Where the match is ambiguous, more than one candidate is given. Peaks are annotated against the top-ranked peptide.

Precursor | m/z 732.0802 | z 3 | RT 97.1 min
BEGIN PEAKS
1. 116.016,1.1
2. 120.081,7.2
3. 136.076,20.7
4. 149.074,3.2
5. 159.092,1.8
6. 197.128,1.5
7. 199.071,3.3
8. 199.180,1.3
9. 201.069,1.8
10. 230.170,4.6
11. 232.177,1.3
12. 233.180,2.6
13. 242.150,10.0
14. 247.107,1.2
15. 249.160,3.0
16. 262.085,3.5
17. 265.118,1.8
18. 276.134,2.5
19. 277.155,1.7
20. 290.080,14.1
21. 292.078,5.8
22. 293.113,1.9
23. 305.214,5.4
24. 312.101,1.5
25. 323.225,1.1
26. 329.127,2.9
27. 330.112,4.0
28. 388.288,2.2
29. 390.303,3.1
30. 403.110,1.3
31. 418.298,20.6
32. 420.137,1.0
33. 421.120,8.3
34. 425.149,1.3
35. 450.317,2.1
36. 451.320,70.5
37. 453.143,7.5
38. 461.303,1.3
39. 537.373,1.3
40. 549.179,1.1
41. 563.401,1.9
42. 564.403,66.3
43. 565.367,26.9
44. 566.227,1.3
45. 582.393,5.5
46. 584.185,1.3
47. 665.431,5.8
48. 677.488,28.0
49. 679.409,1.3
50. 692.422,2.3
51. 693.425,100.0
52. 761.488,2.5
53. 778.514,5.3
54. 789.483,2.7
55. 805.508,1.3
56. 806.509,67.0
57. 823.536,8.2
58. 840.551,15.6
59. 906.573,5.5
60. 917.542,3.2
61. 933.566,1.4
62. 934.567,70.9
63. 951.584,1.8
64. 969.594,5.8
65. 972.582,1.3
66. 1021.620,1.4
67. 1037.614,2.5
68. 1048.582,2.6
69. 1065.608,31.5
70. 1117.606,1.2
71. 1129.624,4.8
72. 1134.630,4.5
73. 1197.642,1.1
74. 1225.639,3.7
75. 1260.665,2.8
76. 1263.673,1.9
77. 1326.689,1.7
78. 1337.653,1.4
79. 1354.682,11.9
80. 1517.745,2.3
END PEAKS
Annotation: y_1+ 451.32, y_2+ 564.40, y_3+ 677.49, y_4+ 840.55, y_5+ 969.59, y_6+ 1129.62, y_7+ 1260.67, b_1+ 418.30, b_2+ 565.37, b_3+ 693.43, b_4+ 806.51, b_5+ 934.57, b_6+ 1065.61, b_7+ 1225.64, b_8+ 1354.68, b_9+ 1517.75, y_5-H2O+ 951.58, b_4-NH3+ 789.48, b_5-NH3+ 917.54, b_6-NH3+ 1048.58, b_8-NH3+ 1337.65, a_1+ 390.30, a_2+ 537.37, a_3+ 665.43, a_4+ 778.51, a_5+ 906.57, a_6+ 1037.61, a_7+ 1197.64, a_8+ 1326.69, internal-QL 242.15, internal-YL-CO 249.16, internal-C[Carbamidomethyl]E-CO 262.09, internal-EY-CO 265.12, internal-FQ 276.13, internal-YL 277.16, internal-C[Carbamidomethyl]E 290.08, internal-MC[Carbamidomethyl] 292.08, internal-EY 293.11, internal-MC[Carbamidomethyl]E-H2O 403.11, internal-QMC[Carbamidomethyl] 420.14, internal-MC[Carbamidomethyl]E 421.12, internal-C[Carbamidomethyl]EY 453.14, internal-QMC[Carbamidomethyl]E 549.18, internal-C[Carbamidomethyl]EYL 566.23, internal-MC[Carbamidomethyl]EY 584.19, F immonium 120.08, Y immonium 136.08, whole tag 305.21
Candidates, best first:
* [TMTpro]-LFQLQMC[Carbamidomethyl]EYLIK[TMTpro] (almost certain)
Elemental formula: C89[13C]14H166N18[15N]4O25S2; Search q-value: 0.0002; Source protein: Arf-GAP with SH3 domain, ANK repeat and PH domain-containing protein 1 (Asap1, Q1AAU6); Taxon: Rattus norvegicus; Order taken from the database: none

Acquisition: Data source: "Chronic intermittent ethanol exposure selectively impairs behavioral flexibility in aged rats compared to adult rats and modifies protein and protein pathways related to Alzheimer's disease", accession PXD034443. Material from Rattus norvegicus was analysed. The enzyme used for digestion was trypsin. Acquisition was done on Q Exactive HF.